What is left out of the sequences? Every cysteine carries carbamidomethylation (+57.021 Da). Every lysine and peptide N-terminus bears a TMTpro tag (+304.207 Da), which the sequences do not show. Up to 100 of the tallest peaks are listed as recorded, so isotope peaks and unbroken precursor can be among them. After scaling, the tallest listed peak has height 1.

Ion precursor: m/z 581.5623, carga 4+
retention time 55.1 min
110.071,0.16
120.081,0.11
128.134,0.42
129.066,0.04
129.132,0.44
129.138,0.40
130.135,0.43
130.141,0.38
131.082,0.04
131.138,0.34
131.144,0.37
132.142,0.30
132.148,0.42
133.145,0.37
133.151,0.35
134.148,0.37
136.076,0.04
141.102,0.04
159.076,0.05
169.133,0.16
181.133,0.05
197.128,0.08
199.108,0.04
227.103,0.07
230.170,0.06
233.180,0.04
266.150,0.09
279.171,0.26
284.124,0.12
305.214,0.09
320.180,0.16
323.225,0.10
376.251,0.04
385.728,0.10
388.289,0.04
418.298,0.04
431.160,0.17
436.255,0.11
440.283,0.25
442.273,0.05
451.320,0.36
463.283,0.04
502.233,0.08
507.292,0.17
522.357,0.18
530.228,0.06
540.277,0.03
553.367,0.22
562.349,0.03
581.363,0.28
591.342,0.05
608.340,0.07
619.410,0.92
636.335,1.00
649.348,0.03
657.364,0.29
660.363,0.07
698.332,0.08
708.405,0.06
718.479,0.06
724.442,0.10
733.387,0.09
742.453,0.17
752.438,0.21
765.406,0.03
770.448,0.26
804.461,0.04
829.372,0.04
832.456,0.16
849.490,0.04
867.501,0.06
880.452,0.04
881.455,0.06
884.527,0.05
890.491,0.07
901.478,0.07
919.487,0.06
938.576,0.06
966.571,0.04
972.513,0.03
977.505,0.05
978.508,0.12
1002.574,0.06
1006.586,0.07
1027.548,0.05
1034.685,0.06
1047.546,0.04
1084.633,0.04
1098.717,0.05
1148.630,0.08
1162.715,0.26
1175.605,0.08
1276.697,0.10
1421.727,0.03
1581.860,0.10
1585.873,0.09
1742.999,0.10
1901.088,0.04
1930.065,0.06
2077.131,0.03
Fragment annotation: 451.320 y1+ | 522.357 y2+ | 619.410 y3+ | 718.479 y4+ | 1148.630 y8+ | 1276.697 y9+ | 436.255 b1+ | 507.292 b2+ | 636.335 b3+ | 733.387 b4+ | 832.456 b5+ | 919.487 b6+ | 1047.546 b8+ | 1175.605 b9+ | 1084.633 y8-CH4SO+ | 901.478 b6-H2O+ | 972.513 b7-H2O+ | 608.340 a3+ | 804.461 a5+ | 284.124 PEG internal | 431.160 PEGM[+15.9949] internal | 530.228 PEGM[+15.9949]V internal | 540.277 PVSAGQ internal | 305.214 intact tag | 128.134 reporter ion | 129.132 reporter ion | 129.138 reporter ion | 130.135 reporter ion | 130.141 reporter ion | 131.138 reporter ion | 131.144 reporter ion | 132.142 reporter ion | 132.148 reporter ion | 133.145 reporter ion | 133.151 reporter ion | 134.148 reporter ion
Interpretation: MAEPVSAGQPEGM[+15.9949]VPAK
Estimated probability: 0.99
Modifications: oxidation on M13 | Theoretical neutral mass: 2322.2209 Da | Cleavages seen: 12 of 16 | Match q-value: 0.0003 | Order not fixed by the main ion series: A7-G8, P10-M13

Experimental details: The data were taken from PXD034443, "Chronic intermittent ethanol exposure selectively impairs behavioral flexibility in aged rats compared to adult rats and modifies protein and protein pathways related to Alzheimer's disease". Taxonomy: Rattus norvegicus. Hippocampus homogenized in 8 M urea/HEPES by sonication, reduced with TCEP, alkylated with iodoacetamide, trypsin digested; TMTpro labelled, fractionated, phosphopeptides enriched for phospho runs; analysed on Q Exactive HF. Sample details: material: hippocampus; time: aged (70 weeks old at start); tmt mix: ethanol gavage and water gavage rats; fraction: 22. For digestion, trypsin was used. MS used: Q Exactive HF.